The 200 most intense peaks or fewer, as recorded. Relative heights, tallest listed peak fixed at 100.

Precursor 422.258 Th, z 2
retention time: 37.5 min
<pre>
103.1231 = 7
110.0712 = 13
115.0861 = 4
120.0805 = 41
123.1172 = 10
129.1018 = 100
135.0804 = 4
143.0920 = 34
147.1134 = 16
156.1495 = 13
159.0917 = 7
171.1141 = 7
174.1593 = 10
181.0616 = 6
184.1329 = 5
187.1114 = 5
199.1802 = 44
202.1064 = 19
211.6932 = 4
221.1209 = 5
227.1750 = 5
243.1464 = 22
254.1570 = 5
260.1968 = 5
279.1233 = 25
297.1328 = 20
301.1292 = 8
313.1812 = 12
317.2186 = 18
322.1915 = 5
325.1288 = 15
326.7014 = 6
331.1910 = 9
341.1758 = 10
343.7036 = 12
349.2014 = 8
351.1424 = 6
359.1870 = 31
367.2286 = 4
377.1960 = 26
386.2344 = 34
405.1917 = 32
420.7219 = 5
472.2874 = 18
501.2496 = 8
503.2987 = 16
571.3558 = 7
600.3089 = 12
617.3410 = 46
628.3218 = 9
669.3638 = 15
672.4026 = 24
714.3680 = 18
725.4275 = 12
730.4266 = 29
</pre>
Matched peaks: y1 +K at 147.1134, y2 +L at 260.1968, y3 +G at 317.2186, y4 +W at 503.2987, y5 +N at 617.3410, y6 +I at 730.4266, b2 +LI at 227.1750, y1-H2O at 129.1018, y5-NH3 at 600.3089, a2 at 199.1802, imm. W at 159.0917
Putative peptide: LINWGLK (confidence 99%)
Mods: none; Intensity explained: 33%; Bond coverage: 6 of 6; Precursor neutral mass: 842.501 Da; Termini: one end was not made by the enzyme

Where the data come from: Peptides were generated by digestion with trypsin.